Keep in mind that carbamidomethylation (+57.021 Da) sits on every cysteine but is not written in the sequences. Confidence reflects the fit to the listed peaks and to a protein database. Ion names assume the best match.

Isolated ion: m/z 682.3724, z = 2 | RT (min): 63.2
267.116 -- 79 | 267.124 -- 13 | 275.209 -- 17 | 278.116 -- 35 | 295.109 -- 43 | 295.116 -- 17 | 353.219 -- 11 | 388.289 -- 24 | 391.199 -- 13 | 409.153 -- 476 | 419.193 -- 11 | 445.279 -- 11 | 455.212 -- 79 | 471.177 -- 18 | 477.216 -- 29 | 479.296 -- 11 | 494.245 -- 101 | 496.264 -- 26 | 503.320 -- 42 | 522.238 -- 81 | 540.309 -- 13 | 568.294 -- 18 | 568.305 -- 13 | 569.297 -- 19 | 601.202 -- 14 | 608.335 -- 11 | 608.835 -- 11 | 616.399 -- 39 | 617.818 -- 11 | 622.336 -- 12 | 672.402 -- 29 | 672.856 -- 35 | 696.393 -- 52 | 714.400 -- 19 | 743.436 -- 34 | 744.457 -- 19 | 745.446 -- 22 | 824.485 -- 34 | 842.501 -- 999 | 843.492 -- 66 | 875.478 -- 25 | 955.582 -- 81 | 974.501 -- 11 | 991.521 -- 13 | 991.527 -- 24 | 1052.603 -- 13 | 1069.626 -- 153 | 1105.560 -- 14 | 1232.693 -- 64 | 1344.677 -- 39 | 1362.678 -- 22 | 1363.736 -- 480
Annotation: [(267.12, "a2"), (275.21, "y2"), (278.12, "int YN"), (295.11, "b2"), (388.29, "y3"), (391.20, "int YNI"), (409.15, "b3"), (455.21, "int PELD"), (494.25, "a4"), (503.32, "y4"), (522.24, "b4"), (568.29, "int PELDI"), (608.34, "y10-NH3^2"), (608.84, "y10-NH3^2 iso1"), (616.40, "y5"), (696.39, "int PELDIK"), (745.45, "y6"), (824.49, "y7-H2O"), (842.50, "y7"), (955.58, "y8"), (1052.60, "y9-NH3"), (1069.63, "y9"), (1232.69, "y10"), (1363.74, "parent")]
Top hit: MYNIPELDIKK
Probability: 0.99
Chemical formula: C62H102N14O18S; Monoisotopic mass: 1362.7217 Da; Matched intensity: 84%; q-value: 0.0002; Source protein: Internal (Core) protein (A0A6M4B765); Observed mass: 1362.730 Da

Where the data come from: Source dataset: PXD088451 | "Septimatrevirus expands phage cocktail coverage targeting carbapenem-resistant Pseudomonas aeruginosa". Proteins extracted in SDT buffer at 95°C, FASP digestion with trypsin, peptides extracted with formic acid/acetonitrile into PEG-preloaded vials; nanoLC (RSLC, 2-column, 108 min) DDA on timsTOF HT. Protease for the digest: trypsin. The peptides were measured on timsTOF HT.